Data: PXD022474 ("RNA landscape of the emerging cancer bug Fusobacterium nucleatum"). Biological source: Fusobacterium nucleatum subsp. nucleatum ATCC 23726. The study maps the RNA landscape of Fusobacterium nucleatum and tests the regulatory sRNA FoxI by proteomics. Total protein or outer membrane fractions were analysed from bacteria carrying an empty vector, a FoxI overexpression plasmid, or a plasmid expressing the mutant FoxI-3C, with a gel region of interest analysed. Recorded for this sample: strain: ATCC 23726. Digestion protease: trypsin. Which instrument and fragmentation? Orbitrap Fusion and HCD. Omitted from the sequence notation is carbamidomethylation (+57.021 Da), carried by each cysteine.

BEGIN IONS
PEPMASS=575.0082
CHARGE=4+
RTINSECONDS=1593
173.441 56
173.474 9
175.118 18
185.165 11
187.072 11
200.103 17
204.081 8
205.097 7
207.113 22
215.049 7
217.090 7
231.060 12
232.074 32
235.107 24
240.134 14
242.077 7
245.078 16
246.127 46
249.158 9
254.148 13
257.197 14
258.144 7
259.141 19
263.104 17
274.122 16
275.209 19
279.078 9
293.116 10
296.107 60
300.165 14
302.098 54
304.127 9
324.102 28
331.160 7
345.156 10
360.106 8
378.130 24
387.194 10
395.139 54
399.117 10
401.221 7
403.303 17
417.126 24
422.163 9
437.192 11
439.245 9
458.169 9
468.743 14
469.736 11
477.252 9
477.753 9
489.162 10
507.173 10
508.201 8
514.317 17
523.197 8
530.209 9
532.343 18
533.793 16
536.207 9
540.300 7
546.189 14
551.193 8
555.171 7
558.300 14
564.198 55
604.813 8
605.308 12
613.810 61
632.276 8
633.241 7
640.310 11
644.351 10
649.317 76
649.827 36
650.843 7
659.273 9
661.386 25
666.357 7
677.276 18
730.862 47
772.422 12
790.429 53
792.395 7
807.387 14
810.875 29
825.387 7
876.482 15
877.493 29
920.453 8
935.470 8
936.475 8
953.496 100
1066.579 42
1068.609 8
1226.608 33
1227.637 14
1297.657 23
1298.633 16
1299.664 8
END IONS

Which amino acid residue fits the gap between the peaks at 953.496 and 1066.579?
They sit 113.083 apart, and that matches leucine or isoleucine (L/I) (residue mass 113.084).

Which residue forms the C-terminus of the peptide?
Lysine, symbol K.

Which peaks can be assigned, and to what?
275.209 -> y2, 403.303 -> y3, 532.343 -> y4, 661.386 -> y5, 790.429 -> y6, 953.496 -> y7, 477.252 -> y7^2+, 1066.579 -> y8, 533.793 -> y8^2+, 1226.608 -> y9, 613.810 -> y9^2+, 1297.657 -> y10, 649.317 -> y10^2+, 730.862 -> y11^2+, 810.875 -> y12^2+, 263.104 -> b2, 378.130 -> b3, 507.173 -> b4, 564.198 -> b5, 677.276 -> b6, 257.197 -> y2-H2O, 644.351 -> y5-NH3, 772.422 -> y6-H2O, 935.470 -> y7-H2O, 936.475 -> y7-NH3, 468.743 -> y7-NH3^2+, 604.813 -> y9-H2O^2+, 489.162 -> b4-H2O, 546.189 -> b5-H2O, 659.273 -> b6-H2O, 235.107 -> a2, 187.072 -> int(EG), 204.081 -> int(AC-CO), 231.060 -> int(DD), 232.074 -> int(AC), 240.134 -> int(EK-H2O), 245.078 -> int(DE), 246.127 -> int(IC-CO), 258.144 -> int(EK), 274.122 -> int(IC), 293.116 -> int(YE), 296.107 -> int(CY-CO), 302.098 -> int(DEG), 324.102 -> int(CY), 360.106 -> int(DDE), 395.139 -> int(CYA), 417.126 -> int(DDEG), 555.171 -> int(CYAC), 477.753 -> y7^2+ isotope

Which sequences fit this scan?
FDDEGICYACLYEEEKKK (prob. 0.99)

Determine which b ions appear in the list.
b2, b3, b4, b5 and b6.